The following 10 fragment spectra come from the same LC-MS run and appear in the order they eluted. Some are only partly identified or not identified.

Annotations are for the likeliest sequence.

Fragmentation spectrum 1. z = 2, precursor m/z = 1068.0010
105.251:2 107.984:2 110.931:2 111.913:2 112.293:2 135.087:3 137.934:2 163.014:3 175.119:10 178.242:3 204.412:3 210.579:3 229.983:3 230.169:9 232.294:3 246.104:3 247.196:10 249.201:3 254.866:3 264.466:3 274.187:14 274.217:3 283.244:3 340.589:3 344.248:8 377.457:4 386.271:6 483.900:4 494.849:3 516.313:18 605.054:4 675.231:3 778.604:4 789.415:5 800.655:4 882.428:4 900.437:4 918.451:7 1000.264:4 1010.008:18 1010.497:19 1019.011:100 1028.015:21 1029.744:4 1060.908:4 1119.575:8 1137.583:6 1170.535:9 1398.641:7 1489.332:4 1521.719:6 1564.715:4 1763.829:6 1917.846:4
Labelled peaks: y1+ = 175.119; tag ion = 230.169; y2+ = 274.187; b1+ = 386.271; y4+ = 516.313; y7+ = 789.415; b14-H3PO4++ = 882.428; y8-H2O+ = 900.437; y8+ = 918.451; prec-H3PO4++ = 1019.011; b8-H3PO4+ = 1119.575; y10+ = 1170.535; y12+ = 1398.641; b12-H3PO4+ = 1521.719; y14-H3PO4+ = 1564.715; b14-H3PO4+ = 1763.829
Leading candidate: (tmt)-RSPS(ph)VEHDEASDLEVR
Confidence: 0.50
Also possible: (tmt)-RS(ph)PSVEHDEASDLEVR - 0.50
Localization is not certain.

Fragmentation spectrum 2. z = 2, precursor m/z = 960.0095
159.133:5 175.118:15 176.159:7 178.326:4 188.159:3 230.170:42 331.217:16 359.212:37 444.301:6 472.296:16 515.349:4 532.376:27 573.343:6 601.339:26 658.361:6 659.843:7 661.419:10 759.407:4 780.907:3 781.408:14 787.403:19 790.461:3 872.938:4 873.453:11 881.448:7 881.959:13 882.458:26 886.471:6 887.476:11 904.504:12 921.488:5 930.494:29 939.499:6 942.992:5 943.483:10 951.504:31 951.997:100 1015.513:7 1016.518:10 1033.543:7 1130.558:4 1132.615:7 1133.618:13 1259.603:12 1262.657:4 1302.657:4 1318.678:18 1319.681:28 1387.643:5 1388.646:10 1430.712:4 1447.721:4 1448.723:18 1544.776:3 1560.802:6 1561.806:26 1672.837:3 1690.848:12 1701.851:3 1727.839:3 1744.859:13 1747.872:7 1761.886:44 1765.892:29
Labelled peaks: y1+ = 175.118; tag ion = 230.170; a1+ = 331.217; b1+ = 359.212; a2+ = 444.301; b2+ = 472.296; y2-NH3+ = 515.349; y2+ = 532.376; a3+ = 573.343; b3+ = 601.339; b4+ = 658.361; y9++ = 659.843; y3+ = 661.419; a5+ = 759.407; y11++ = 780.907; b5+ = 787.403; y4+ = 790.461; b6+ = 886.471; y5-NH3+ = 887.476; y5+ = 904.504; prec-NH3++ = 951.504; b7+ = 1015.513; y6-NH3+ = 1016.518; y6+ = 1033.543; y7+ = 1132.615; y9+ = 1318.678; y9+ isotope = 1319.681; b10+ = 1387.643; y10+ = 1447.721; y11+ = 1560.802
Leading candidate: (tmt)-ELEGEVENEQ(deam)K(tmt)R
Confidence: 0.99
Precursor mass error: -0.3 ppm | Share of listed intensity explained: 47%

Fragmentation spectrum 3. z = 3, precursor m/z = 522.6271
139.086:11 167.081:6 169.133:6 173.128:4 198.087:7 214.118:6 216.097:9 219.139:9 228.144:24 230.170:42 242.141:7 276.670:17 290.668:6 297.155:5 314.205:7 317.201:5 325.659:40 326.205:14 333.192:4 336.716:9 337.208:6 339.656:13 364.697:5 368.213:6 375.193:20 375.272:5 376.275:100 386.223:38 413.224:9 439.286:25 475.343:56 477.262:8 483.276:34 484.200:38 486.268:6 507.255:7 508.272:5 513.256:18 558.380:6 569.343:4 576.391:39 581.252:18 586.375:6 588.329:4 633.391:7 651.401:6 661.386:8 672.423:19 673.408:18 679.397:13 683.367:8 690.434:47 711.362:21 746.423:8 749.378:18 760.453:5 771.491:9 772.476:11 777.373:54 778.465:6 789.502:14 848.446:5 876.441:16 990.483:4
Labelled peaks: int. NT-H2O = 198.087; int. VN = 214.118; int. NT = 216.097; tag ion = 230.170; b1+ = 317.201; y4-H2O++ = 336.716; y4-NH3++ = 337.208; y1+ = 376.275; b2-H3PO4+ = 386.223; y2+ = 475.343; b3-H3PO4+ = 483.276; b2+ = 484.200; y3-H2O+ = 558.380; y3+ = 576.391; b3+ = 581.252; y4-H2O+ = 672.423; y4-NH3+ = 673.408; b5-H3PO4+ = 679.397; y4+ = 690.434; a5+ = 749.378; y5-H2O+ = 771.491; y5-NH3+ = 772.476; b5+ = 777.373; b6-H3PO4+ = 778.465; y5+ = 789.502; a6+ = 848.446; b6+ = 876.441; b7+ = 990.483
Leading candidate: (tmt)-SS(ph)PPVVNTVK(tmt)
Confidence: 0.98
Precursor mass error: -2.3 ppm | Share of listed intensity explained: 64% | Termini: one end was not made by the enzyme

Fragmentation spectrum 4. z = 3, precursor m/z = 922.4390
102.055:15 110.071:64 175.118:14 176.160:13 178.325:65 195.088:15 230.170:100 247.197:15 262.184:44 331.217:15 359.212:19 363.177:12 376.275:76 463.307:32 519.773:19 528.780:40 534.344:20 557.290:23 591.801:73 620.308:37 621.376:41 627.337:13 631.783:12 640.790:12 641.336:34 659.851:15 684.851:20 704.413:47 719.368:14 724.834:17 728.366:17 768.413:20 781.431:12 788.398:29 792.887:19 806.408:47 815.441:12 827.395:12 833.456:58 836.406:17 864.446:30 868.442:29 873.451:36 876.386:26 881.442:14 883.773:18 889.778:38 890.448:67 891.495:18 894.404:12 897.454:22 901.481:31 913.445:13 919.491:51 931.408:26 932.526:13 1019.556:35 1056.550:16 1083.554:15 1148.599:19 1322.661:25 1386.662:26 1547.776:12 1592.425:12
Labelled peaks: imm H = 110.071; int. HG = 195.088; tag ion = 230.170; b1+ = 331.217; y1+ = 376.275; y2+ = 463.307; b8-H2O++ = 519.773; b8++ = 528.780; y3+ = 534.344; b9++ = 557.290; b10-H3PO4++ = 591.801; b4+ = 620.308; y4+ = 621.376; b10-H2O++ = 631.783; b10++ = 640.790; b11-H3PO4++ = 641.336; b12-H3PO4++ = 684.851; y5-CH4SO+ = 704.413; b12-H2O++ = 724.834; b13-H3PO4++ = 728.366; y5+ = 768.413; b6-H2O+ = 788.398; b6+ = 806.408; y6-CH4SO+ = 833.456; b15-NH3++ = 876.386; a7+ = 891.495; y6+ = 897.454; b7-H2O+ = 901.481; b7+ = 919.491; y7-CH4SO+ = 932.526; y8-CH4SO+ = 1019.556; b8+ = 1056.550; y8+ = 1083.554
Leading candidate: (tmt)-TSSDVSLHGS(ph)VSSQSVQ(deam)M(ox)SASK(tmt) picked at isotope +1
Confidence: 0.80
Also possible: (tmt)-TSSDVSLHGS(ph)VSSQ(deam)SVQM(ox)SASK(tmt) picked at isotope +1 - 0.10

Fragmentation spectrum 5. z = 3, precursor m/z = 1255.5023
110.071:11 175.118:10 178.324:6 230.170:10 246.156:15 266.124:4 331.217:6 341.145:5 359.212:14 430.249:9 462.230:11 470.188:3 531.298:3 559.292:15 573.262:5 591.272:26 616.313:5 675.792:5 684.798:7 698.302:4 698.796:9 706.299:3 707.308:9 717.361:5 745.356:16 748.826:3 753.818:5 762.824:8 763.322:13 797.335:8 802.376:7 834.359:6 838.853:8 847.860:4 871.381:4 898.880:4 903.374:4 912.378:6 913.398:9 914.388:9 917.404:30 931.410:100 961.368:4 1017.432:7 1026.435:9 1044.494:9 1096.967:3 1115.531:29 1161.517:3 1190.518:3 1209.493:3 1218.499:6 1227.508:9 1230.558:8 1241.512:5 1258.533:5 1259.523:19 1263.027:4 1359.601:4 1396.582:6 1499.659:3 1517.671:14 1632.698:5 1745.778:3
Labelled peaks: imm H = 110.071; y1+ = 175.118; tag ion = 230.170; y2+ = 246.156; int. HQ = 266.124; a1+ = 331.217; int. PAGD = 341.145; b1+ = 359.212; b2+ = 430.249; y4+ = 462.230; int. PAGDE = 470.188; a3+ = 531.298; b3+ = 559.292; y5-H2O+ = 573.262; y5+ = 591.272; b4+ = 616.313; b12-H2O++ = 698.302; b12-NH3++ = 698.796; y6+ = 706.299; b12++ = 707.308; a5+ = 717.361; b5+ = 745.356; b13-NH3++ = 762.824; y7+ = 763.322; b6+ = 802.376; y8+ = 834.359; y9-H2O+ = 913.398; y9-NH3+ = 914.388; y9+ = 931.410; b16-NH3++ = 961.368; y10+ = 1044.494; y11+ = 1115.531; b10+ = 1161.517; y12+ = 1230.558; b11-H2O+ = 1258.533; b11-NH3+ = 1259.523; y13+ = 1359.601; b12-NH3+ = 1396.582; y15-H3PO4+ = 1499.659
Leading candidate: (tmt)-EAEGEGNTGSDHQS(ph)TELDGT(ph)Q(deam)DAIPAGDESEAR picked at isotope +1
Confidence: 0.80

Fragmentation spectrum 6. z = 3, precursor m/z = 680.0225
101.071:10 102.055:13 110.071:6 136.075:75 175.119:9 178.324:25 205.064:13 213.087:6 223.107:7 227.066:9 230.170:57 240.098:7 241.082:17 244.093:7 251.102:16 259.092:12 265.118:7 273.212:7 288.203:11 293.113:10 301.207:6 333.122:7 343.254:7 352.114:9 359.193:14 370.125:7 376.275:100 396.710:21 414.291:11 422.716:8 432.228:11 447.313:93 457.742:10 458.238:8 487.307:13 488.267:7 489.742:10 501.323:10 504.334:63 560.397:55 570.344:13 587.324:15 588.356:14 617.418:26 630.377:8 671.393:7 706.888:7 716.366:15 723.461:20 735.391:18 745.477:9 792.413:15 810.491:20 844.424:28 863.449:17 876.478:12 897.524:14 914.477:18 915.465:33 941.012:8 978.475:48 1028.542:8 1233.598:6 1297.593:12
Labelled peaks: imm Y = 136.075; int. M(ox)G = 205.064; int. YS-CO = 223.107; tag ion = 230.170; int. GAN(deam) = 244.093; int. YS = 251.102; a1+ = 273.212; b1+ = 301.207; y1+ = 376.275; b2+ = 414.291; y2+ = 447.313; b3+ = 501.323; y3+ = 560.397; b4-H2O+ = 570.344; b4+ = 588.356; b5-CH4SO+ = 671.393; y4+ = 723.461; b5+ = 735.391; b6+ = 792.413; y5+ = 810.491; b7+ = 863.449; y6+ = 897.524; b8-CH4SO+ = 914.477; b8+ = 978.475; b11-H2O+ = 1297.593
Leading candidate: (tmt)-ALSSM(ox)GAN(deam)YSSYLAK(tmt)
Confidence: 0.99
Precursor mass error: -1.8 ppm | Share of listed intensity explained: 57%

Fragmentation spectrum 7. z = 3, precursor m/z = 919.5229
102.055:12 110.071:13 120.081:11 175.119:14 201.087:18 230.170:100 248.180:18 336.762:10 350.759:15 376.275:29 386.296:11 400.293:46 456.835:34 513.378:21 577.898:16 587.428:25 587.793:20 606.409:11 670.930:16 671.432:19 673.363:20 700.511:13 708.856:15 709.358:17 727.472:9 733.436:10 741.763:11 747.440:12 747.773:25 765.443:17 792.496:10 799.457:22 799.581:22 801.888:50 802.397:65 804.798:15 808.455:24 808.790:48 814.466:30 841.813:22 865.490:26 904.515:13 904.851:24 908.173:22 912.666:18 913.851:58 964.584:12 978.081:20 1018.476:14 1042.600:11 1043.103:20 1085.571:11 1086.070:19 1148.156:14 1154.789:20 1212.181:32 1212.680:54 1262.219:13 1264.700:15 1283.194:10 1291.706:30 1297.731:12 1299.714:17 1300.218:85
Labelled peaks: imm H = 110.071; y1+ = 175.119; tag ion = 230.170; b2++ = 350.759; b3++ = 400.293; b4++ = 456.835; b5++ = 513.378; b1+ = 587.428; b2+ = 700.511; b3+ = 799.581; b4+ = 912.666; prec-NH3+++ = 913.851; y17++ = 1085.571; y17++ isotope = 1086.070
Leading candidate: (tmt)-K(tmt)IVLLMAYSGK(tmt)GYHGM(ox)Q(deam)R
Confidence: 0.25
Also possible: (tmt)-K(tmt)IVLLM(ox)AYSGK(tmt)GYHGMQ(deam)R - 0.20; (tmt)-K(tmt)IVLLM(ox)AYSGK(tmt)GYHGMQR picked at isotope +1 - 0.05

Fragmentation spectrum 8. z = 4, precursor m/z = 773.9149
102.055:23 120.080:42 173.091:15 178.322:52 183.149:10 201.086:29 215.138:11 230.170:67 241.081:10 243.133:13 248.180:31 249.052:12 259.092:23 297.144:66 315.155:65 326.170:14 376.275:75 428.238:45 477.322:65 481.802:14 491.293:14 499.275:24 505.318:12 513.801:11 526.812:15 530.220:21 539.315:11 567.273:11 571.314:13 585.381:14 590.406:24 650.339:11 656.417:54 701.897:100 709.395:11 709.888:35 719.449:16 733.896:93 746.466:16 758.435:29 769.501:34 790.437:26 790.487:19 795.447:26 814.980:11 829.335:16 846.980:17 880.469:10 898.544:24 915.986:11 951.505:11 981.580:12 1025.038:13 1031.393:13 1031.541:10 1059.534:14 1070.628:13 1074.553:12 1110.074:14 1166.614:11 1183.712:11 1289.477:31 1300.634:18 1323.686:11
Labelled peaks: imm E = 102.055; tag ion = 230.170; y1+ = 376.275; y2+ = 477.322; b3+ = 585.381; y3+ = 590.406; b4+ = 656.417; y10++ = 709.395; y4+ = 719.449; b5+ = 769.501; y5+ = 790.487; b6+ = 898.544; b7-H2O+ = 981.580; b8+ = 1070.628; b9+ = 1183.712
Leading candidate: (tmt)-ELLALETALGGQC(mmts)VERQDVAEITK(tmt) picked at isotope +2
Confidence: 0.50
Also possible: (tmt)-ELLALETALGGQ(deam)C(mmts)VERQDVAEITK(tmt) picked at isotope +1 - 0.25; (tmt)-ELLALETALGGQC(mmts)VERQ(deam)DVAEITK(tmt) picked at isotope +1 - 0.20
Either deamidation, or the instrument picked a heavier isotope.

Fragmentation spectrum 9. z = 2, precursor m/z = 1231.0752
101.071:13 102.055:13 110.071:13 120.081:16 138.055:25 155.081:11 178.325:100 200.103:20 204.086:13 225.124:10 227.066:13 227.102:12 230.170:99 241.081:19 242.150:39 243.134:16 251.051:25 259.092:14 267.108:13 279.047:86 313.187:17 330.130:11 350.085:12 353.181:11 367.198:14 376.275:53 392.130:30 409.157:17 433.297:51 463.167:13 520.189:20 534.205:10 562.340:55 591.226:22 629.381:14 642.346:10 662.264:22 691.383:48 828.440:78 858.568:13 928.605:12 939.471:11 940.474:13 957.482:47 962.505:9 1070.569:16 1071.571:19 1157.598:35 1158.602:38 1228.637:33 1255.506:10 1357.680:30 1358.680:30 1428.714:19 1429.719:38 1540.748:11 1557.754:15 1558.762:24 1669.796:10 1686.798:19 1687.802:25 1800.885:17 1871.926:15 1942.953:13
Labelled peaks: imm Q = 101.071; imm E = 102.055; imm H = 110.071; int. QA = 200.103; int. EL-H2O = 225.124; tag ion = 230.170; int. EE-H2O = 241.081; int. LQ = 242.150; int. EL = 243.134; a2+ = 251.051; int. EE = 259.092; int. EH = 267.108; b2+ = 279.047; int. LQA = 313.187; int. EEA = 330.130; y1+ = 376.275; b3+ = 392.130; y2+ = 433.297; b4+ = 520.189; y3+ = 562.340; b5+ = 591.226; b6+ = 662.264; y4+ = 691.383; y5+ = 828.440; y6-H2O+ = 939.471; y6-H2O+ isotope = 940.474; y6+ = 957.482; y7+ = 1070.569; y7+ isotope = 1071.571; y8+ = 1157.598; y8+ isotope = 1158.602; y9+ = 1228.637; y10+ = 1357.680; y10+ isotope = 1358.680; y11+ = 1428.714; y12+ = 1557.754; y12+ isotope = 1558.762; y13+ = 1686.798; y13+ isotope = 1687.802
Leading candidate: C(mmts)ELQAALEEAEASLEHEEGK(tmt)
Confidence: 0.50
Also possible: C(mmts)EIQAALEEAEASLEHEEGK(tmt) - 0.50
Mass alone cannot separate the I and L versions.

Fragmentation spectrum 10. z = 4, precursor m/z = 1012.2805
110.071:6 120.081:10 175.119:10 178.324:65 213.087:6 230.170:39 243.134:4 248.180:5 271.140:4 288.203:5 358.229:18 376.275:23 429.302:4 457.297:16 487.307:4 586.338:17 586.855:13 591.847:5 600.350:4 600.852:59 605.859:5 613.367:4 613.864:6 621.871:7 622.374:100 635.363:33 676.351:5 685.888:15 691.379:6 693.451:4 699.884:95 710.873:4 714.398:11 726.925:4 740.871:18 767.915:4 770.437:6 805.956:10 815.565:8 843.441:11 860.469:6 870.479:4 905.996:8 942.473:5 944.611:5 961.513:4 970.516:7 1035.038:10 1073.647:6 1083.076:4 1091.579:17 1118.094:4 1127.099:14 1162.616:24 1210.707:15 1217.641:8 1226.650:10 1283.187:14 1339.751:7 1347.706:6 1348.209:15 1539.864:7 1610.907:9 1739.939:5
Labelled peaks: imm H = 110.071; y1+ = 175.119; tag ion = 230.170; int. EL = 243.134; int. QAA = 271.140; y2+ = 288.203; b1+ = 358.229; a2+ = 429.302; b2+ = 457.297; int. EK(tmt) = 487.307; b3+ = 586.338; b6-H2O++ = 591.847; b6++ = 600.852; y8++ = 605.859; b4+ = 714.398; y10++ = 726.925; y11++ = 770.437; y12++ = 805.956; y5+ = 815.565; b5+ = 843.441; y13++ = 870.479; y14++ = 905.996; y6+ = 944.611; y15-H2O++ = 961.513; y15++ = 970.516; y16++ = 1035.038; y7+ = 1073.647; y17-NH3++ = 1083.076; y17++ = 1091.579; y18-H2O++ = 1118.094; y18++ = 1127.099; y19++ = 1162.616; y8+ = 1210.707; y20-H2O++ = 1217.641; y20++ = 1226.650; y21++ = 1283.187; y9+ = 1339.751; y22++ = 1347.706; y22++ isotope = 1348.209; y11+ = 1539.864; y12+ = 1610.907; y13+ = 1739.939
Leading candidate: (tmt)-QVEQEK(tmt)C(mmts)ELQAALEEAEASLEHEEGK(tmt)ILR picked at isotope +3
Confidence: 0.50
Also possible: (tmt)-QVEQEK(tmt)C(mmts)EIQAALEEAEASLEHEEGK(tmt)ILR picked at isotope +3 - 0.50
Mass alone cannot separate the I and L versions.

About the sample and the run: The sample was taken from Mus musculus. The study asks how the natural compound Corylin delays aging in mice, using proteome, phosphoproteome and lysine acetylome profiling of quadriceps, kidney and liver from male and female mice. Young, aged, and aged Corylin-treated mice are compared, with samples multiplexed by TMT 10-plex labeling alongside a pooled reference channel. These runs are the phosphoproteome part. The sample: strain: C57BL/6J; material: quadriceps muscle; extract: TiO2 phosphopeptide enrichment (acetyl-lysine flow-through); sex: female; mixed groups: young, aged, aged + Corylin, pooled reference. Peptides were produced with trypsin as the protease. Instrument for these spectra: Orbitrap Fusion Lumos.